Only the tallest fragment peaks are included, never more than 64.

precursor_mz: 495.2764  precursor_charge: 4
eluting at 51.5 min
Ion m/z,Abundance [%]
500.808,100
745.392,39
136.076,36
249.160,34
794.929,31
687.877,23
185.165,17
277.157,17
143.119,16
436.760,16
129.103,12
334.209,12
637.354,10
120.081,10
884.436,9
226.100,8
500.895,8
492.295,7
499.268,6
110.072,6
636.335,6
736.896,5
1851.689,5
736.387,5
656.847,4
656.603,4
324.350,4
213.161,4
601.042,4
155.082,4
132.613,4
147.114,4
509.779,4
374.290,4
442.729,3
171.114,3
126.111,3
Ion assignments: [(147.114, "y1"), (500.808, "y8 2+"), (334.209, "y8 3+"), (637.354, "y11 2+"), (687.877, "y12 2+"), (745.392, "y13 2+"), (794.929, "y14 2+"), (277.157, "b2"), (129.103, "y1-H2O"), (492.295, "y8-NH3 2+"), (736.387, "y13-H2O 2+"), (249.160, "a2"), (185.165, "internal IV-CO"), (213.161, "internal IV"), (136.076, "imm. Y")]
Ranked matches:
1. IYIVDTGTDPRAPRLYK 0.90
Theoretical neutral mass: 1977.0684 Da
Matched intensity: 72%
Protein: Methanethiol oxidase (LOC110081523, A0A6J0TZM2)
Residues: 103-119
Taxon: Pogona vitticeps
Neutral mass: 1977.076 Da
Order taken from the database: I1-Y2, G7-D9, P10-Y16

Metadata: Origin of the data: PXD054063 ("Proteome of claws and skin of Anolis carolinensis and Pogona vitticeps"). The study covers Anolis carolinensis and Pogona vitticeps. Conditions of this sample: material: back skin. Proteolytic enzyme: trypsin. The peptide ions were fragmented by HCD; the mass spectrometer was Orbitrap Exploris 480.